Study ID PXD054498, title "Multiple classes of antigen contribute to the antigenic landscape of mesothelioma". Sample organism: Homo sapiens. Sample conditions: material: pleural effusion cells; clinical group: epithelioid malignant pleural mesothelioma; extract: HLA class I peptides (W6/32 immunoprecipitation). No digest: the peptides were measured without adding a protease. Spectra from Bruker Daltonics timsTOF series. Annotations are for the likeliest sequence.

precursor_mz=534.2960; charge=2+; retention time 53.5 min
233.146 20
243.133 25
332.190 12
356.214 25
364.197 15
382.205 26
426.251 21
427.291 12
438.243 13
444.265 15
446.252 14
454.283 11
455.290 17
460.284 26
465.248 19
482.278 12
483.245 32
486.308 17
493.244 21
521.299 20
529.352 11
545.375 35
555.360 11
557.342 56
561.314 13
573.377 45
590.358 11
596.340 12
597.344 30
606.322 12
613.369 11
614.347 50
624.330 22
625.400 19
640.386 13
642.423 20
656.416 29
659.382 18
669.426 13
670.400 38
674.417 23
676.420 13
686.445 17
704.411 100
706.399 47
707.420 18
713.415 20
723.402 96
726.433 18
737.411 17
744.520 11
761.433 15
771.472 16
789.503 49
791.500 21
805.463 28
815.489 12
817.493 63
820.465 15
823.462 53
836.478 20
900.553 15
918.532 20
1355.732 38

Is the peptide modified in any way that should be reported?
None to report.

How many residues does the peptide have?
It contains 9 residues.

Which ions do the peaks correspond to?
ion	m/z
y3 +LTM	364.197
y5 +LF	624.330
y7 +KA	823.462
b4	444.265
b5 +L	557.342
b6 +F	704.411
b7 +L	817.493
b8 +T	918.532
y4-H2O	493.244
y5-H2O	606.322
y7-H2O	805.463
y8-NH3++	460.284
b4-H2O	426.251
b8-H2O	900.553
a5	529.352
a6	676.420
a7	789.503
int ALF	332.190

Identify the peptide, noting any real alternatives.
MLKALFLTM
Match probability: 99%

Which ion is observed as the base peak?
The identity of the m/z 704.411 peak is b6: the first 6 residues (MLKALF), charge 1+.

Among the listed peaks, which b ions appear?
b4, b5, b6, b7 and b8.